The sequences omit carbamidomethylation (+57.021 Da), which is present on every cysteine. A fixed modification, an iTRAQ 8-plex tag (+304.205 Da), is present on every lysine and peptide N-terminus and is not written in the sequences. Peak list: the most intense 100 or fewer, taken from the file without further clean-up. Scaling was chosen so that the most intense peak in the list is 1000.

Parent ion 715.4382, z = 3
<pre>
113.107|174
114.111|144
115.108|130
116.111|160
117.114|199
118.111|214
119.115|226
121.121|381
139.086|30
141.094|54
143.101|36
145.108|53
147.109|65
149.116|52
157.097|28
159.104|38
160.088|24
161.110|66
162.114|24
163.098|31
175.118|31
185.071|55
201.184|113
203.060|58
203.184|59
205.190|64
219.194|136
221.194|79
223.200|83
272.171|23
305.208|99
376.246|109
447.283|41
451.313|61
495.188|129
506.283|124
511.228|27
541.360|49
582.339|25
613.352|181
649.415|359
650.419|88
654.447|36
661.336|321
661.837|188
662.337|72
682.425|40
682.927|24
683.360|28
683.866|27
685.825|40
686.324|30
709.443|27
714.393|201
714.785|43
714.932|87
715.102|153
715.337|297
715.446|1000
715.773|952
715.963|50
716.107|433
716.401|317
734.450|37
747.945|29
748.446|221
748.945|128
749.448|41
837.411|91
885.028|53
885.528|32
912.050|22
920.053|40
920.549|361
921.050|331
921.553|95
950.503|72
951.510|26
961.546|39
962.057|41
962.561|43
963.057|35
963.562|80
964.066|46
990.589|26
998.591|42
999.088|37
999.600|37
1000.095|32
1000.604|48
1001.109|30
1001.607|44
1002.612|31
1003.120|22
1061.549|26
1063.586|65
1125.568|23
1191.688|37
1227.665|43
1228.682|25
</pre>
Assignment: AASSSELLKPTK
ID confidence: 0.99
Other contenders: n/a
Modifications: only the fixed ones; Backbone bonds with an ion: 7 of 11; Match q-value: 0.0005; Protein: Hyaluronan/mRNA-binding protein domain-containing protein (PHATRDRAFT_40626, B7GBL5); Position in protein: 135-146; Taxon: Phaeodactylum tricornutum; Order taken from the database: S3-E6, P10-T11
Peak assignments: y1 451.313, y3 649.415, y4++ 541.360, y6++ 654.447, y11++ 885.028, b1 376.246, b2 447.283, b6 837.411, b7 950.503, b8 1063.586, b9++ 748.446, prec-H2O+++ 709.443, tag ion 305.208, reporter 113.107, reporter 114.111, reporter 115.108, reporter 116.111, reporter 117.114, reporter 118.111, reporter 119.115, reporter 121.121, y3 M+1 650.419, b9++ M+1 748.945, b9++ M+2 749.448, y11++ M+1 885.528, b7 M+1 951.510

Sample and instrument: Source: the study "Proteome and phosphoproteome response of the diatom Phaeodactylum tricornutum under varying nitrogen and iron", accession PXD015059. Sample organism: Phaeodactylum tricornutum. Sample conditions: material: cells. Proteolysis was carried out with trypsin. The experiment used LTQ Orbitrap Velos as its mass spectrometer.